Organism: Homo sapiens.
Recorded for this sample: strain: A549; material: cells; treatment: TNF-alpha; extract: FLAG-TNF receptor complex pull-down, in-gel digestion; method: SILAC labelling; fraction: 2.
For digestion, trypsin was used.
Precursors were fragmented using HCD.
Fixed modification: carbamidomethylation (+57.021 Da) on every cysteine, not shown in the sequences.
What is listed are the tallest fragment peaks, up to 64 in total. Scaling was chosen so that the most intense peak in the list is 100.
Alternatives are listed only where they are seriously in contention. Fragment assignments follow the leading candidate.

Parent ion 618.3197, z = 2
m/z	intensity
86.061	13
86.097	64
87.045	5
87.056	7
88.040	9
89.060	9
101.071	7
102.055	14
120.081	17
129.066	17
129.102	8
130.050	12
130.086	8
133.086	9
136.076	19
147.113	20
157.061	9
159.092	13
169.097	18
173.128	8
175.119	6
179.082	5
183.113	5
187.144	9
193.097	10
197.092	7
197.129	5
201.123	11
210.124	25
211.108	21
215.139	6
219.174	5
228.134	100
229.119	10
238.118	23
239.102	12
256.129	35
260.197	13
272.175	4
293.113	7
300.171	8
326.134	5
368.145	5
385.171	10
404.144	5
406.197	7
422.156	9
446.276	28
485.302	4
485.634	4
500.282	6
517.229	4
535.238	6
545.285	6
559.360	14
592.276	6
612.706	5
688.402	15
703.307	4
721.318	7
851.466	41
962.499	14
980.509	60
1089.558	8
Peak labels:
mz,ion
86.097,L/I immonium
87.056,N immonium
102.055,E immonium
129.066,a1
129.102,y1-H2O
130.086,y1-NH3
136.076,Y immonium
147.113,y1
157.061,b1
159.092,W immonium
201.123,internal VE-CO
211.108,internal VE-H2O
228.134,a2
229.119,internal VE
238.118,b2-H2O
239.102,b2-NH3
256.129,b2
260.197,y2
272.175,internal IW-CO
293.113,internal EY
300.171,internal IW
368.145,b3-NH3
385.171,b3
404.144,internal EYE-H2O
406.197,internal YEI
422.156,internal EYE
446.276,y3
535.238,internal EYEI
559.360,y4
592.276,internal YEIW
688.402,y5
851.466,y6
962.499,y7-H2O
980.509,y7
Top candidate: [Acetyl]-NVEYEIWLK
Confidence: 0.99
Close rivals: n/a
Modified residues: acetylation on the N-terminus; Molecular formula: C59H86N12O17; Explained intensity: 73%; Bond coverage: 8 of 8; From protein: OTU domain-containing protein 4 (OTUD4, Q01804); Taxon: Homo sapiens; Order taken from the database: none